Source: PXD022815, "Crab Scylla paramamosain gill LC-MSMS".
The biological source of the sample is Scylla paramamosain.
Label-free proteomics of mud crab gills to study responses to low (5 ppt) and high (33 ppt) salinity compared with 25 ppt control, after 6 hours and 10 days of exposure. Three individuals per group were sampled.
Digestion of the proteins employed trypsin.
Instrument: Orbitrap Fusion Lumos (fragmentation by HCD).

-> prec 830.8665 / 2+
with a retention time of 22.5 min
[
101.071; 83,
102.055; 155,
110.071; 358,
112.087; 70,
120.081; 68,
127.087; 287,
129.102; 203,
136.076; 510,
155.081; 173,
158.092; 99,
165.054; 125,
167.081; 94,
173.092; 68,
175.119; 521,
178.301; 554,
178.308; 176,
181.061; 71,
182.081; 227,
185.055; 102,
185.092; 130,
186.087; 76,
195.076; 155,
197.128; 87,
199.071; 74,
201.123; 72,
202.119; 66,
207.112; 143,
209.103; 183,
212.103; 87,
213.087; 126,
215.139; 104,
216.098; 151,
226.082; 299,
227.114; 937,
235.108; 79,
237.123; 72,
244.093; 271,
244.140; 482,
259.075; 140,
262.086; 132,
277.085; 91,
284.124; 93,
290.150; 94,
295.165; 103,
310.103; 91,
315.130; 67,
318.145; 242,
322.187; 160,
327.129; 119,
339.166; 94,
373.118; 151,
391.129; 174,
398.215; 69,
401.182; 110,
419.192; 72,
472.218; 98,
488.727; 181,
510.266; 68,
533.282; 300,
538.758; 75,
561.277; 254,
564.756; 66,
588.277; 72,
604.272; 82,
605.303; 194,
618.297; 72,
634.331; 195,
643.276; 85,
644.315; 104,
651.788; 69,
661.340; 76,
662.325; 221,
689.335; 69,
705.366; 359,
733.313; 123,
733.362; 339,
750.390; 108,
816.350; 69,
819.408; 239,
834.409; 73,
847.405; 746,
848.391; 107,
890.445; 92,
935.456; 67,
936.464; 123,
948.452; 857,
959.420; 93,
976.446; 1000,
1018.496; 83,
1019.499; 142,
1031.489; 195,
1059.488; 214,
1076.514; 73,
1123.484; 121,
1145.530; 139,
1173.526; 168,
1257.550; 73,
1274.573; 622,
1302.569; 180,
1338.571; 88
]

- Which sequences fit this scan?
  SRPGYTANEM(+15.99)NELY (almost certain)

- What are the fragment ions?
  {"102.055": "imm. E", "112.087": "imm. R-NH3", "136.076": "imm. Y", "182.081": "y(1)", "227.114": "b(2)-NH3", "244.140": "b(2)", "295.165": "y(2)", "315.130": "int ANE", "318.145": "int PGY", "373.118": "int NEM(+15.99)-H2O", "391.129": "int NEM(+15.99)", "398.215": "b(4)", "419.192": "int PGYT", "488.727": "b(9)²⁺", "533.282": "a(5)", "561.277": "b(5)", "604.272": "int PGYTAN", "634.331": "a(6)", "644.315": "b(6)-H2O", "662.325": "b(6)", "705.366": "a(7)", "733.362": "b(7)", "819.408": "a(8)", "847.405": "b(8)", "948.452": "a(9)", "959.420": "b(9)-NH3", "976.446": "b(9)", "1059.488": "b(10)-CH4SO", "1123.484": "b(10)", "1173.526": "b(11)-CH4SO", "1302.569": "b(12)-CH4SO"}

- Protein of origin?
  LIM zinc-binding domain-containing protein (O3P69_000245, A0AAW0UV98), residues 455 to 468.

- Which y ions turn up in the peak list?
  y1 and y2.